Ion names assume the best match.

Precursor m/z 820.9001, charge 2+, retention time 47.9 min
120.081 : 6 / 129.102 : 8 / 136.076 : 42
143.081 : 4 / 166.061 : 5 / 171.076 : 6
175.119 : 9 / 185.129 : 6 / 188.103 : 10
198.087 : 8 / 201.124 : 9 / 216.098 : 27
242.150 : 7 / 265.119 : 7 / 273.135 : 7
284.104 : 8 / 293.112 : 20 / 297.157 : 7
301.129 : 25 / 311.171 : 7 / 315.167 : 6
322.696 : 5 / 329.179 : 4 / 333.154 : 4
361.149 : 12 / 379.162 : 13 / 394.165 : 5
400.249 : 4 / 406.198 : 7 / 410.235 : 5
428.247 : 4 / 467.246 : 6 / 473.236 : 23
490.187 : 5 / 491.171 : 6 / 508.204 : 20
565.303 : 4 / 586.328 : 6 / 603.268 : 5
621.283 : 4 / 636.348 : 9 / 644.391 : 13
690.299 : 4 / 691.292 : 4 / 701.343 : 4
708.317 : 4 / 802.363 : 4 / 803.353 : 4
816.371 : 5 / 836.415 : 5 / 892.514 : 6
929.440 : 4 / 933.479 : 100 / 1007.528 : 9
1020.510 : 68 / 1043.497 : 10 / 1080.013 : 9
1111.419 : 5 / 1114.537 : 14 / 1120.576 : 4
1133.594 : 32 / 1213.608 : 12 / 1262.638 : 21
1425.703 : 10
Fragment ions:
120.08 → immonium F
136.08 → immonium Y
143.08 → int AA
175.12 → y1
188.10 → a2
198.09 → b2-H2O
201.12 → int LS
216.10 → b2
265.12 → int TY
293.11 → int YE
361.15 → b3-H2O
379.16 → b3
406.20 → int YEL
467.25 → y9++
508.20 → b4
565.30 → y5
621.28 → b5
636.35 → y6
691.29 → b6-NH3
708.32 → b6
933.48 → y9
1020.51 → y10
1133.59 → y11
1262.64 → y12
1425.70 → y13
Plausible peptides:
1) NTYELSPAEAAAFTR (99%)
Error: +0.9 ppm
Bonds covered: 8 of 14
Protein: Proteasome subunit beta (PSYICH_LOCUS4045, A0A9P0CL60)
Position in protein: 71-85

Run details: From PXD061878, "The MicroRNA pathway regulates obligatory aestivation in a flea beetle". The sample was sourced from Psylliodes chrysocephalus. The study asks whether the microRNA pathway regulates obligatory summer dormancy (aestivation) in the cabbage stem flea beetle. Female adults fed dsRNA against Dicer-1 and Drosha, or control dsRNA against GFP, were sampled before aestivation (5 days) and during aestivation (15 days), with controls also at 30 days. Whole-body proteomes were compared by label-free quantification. Sample details: material: whole body, adult females (pool of 4). The protease used was trypsin. Spectra from Q Exactive, fragmentation method HCD.